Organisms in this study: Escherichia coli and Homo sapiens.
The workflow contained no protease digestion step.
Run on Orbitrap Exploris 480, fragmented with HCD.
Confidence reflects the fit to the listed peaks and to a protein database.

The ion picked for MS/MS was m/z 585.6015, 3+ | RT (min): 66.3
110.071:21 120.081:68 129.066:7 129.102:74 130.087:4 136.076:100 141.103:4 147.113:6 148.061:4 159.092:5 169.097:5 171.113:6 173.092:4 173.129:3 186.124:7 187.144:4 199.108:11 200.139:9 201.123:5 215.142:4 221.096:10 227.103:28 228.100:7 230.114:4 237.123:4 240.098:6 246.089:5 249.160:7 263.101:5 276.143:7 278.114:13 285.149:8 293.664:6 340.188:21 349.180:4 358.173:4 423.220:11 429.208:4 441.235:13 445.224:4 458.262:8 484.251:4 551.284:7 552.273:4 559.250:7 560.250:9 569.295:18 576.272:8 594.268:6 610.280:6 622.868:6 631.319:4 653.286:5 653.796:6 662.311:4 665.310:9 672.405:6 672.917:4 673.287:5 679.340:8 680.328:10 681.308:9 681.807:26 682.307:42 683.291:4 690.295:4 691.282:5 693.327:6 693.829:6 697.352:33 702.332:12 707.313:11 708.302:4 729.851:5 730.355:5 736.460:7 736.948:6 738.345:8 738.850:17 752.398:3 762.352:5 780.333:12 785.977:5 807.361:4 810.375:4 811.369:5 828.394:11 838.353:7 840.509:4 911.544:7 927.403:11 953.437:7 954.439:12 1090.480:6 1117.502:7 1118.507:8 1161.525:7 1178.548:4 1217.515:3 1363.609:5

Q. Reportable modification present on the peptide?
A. No.

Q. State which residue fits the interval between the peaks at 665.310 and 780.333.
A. With a residue mass of 115.027, aspartate (D) matches the gap of 115.023.

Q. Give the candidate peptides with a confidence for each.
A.
1) PELTQQMFDAKNMMA (confident)

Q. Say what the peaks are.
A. [(221.096, "y2"), (594.268, "y5"), (665.310, "y6"), (780.333, "y7"), (927.403, "y8"), (708.302, "y12^2"), (227.103, "b2"), (340.188, "b3"), (441.235, "b4"), (569.295, "b5"), (697.352, "b6"), (828.394, "b7"), (1090.480, "b9"), (1161.525, "b10"), (702.332, "b12^2"), (423.220, "b4-18"), (551.284, "b5-18"), (552.273, "b5-17"), (679.340, "b6-18"), (680.328, "b6-17"), (810.375, "b7-18"), (811.369, "b7-17"), (693.327, "b12-18^2"), (693.829, "b12-17^2"), (199.108, "a2"), (358.173, "int TQQ"), (429.208, "int DAKN"), (445.224, "int AKNM"), (120.081, "imm(F)")]

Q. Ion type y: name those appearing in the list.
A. y2, y5, y6, y7, y8 and y12.